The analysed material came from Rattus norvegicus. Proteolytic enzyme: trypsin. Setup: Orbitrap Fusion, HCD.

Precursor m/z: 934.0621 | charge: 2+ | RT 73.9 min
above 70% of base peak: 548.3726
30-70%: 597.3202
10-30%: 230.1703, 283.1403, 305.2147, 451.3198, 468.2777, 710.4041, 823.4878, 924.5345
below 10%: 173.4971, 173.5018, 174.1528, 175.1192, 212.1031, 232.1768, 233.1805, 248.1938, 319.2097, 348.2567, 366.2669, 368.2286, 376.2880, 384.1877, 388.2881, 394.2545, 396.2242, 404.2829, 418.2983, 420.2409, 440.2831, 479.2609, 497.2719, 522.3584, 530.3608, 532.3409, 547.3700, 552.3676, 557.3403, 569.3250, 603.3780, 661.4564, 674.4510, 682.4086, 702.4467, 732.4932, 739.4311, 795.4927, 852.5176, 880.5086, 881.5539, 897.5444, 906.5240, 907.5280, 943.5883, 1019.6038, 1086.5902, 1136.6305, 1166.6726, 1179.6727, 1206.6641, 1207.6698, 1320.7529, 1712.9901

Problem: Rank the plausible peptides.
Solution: [+304.2071]-YEILTPNAIPK[+304.2071]
Posterior probability: 0.99

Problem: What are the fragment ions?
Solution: 451.3198 [y1]; 548.3726 [y2]; 661.4564 [y3]; 732.4932 [y4]; 943.5883 [y6]; 468.2777 [b1]; 597.3202 [b2]; 710.4041 [b3]; 823.4878 [b4]; 924.5345 [b5]; 1206.6641 [b8]; 530.3608 [y2-H2O]; 906.5240 [b5-H2O]; 440.2831 [a1]; 569.3250 [a2]; 682.4086 [a3]; 795.4927 [a4]; 212.1031 [int PN]; 283.1403 [int PNA]; 384.1877 [int TPNA]; 396.2242 [int PNAI]; 305.2147 [intact tag]